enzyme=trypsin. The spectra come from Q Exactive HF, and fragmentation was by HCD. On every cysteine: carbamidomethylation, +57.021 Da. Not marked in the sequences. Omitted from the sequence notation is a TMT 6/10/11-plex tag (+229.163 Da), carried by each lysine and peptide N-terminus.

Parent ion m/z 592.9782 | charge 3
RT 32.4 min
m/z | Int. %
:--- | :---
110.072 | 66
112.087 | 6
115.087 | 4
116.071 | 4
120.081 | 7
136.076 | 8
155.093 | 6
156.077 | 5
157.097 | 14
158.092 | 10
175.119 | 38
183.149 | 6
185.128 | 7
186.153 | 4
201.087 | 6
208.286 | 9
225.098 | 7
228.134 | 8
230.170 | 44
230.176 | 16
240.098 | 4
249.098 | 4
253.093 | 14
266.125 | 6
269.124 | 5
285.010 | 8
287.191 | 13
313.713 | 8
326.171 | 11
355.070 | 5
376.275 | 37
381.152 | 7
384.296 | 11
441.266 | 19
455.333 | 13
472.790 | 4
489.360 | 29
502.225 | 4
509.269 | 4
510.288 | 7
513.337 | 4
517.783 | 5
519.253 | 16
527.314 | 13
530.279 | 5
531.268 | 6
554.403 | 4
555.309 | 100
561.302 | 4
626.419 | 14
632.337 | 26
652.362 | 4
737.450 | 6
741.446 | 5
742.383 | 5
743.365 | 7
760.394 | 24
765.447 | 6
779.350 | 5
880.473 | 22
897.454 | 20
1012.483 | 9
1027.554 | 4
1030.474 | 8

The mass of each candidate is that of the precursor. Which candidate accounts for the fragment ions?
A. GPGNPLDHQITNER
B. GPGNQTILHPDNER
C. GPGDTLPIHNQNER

A, that is, GPGNPLDHQITNER.

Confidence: 0.99
Peak labels:
m/z 110.072: imm(H)
m/z 112.087: imm(R-NH3)
m/z 158.092: y1-NH3
m/z 175.119: y1
m/z 225.098: internal DH-CO
m/z 230.170: whole tag
m/z 253.093: internal DH
m/z 266.125: internal HQ
m/z 269.124: internal PGN
m/z 287.191: b1
m/z 326.171: internal PLD
m/z 381.152: internal DHQ
m/z 441.266: b3
m/z 502.225: y4-NH3
m/z 509.269: b8^2
m/z 519.253: y4
m/z 527.314: a4
m/z 555.309: b4
m/z 632.337: y5
m/z 652.362: b5
m/z 737.450: a6
m/z 742.383: y6-H2O
m/z 743.365: y6-NH3
m/z 760.394: y6
m/z 765.447: b6
m/z 880.473: b7
m/z 897.454: y7
m/z 1012.483: y8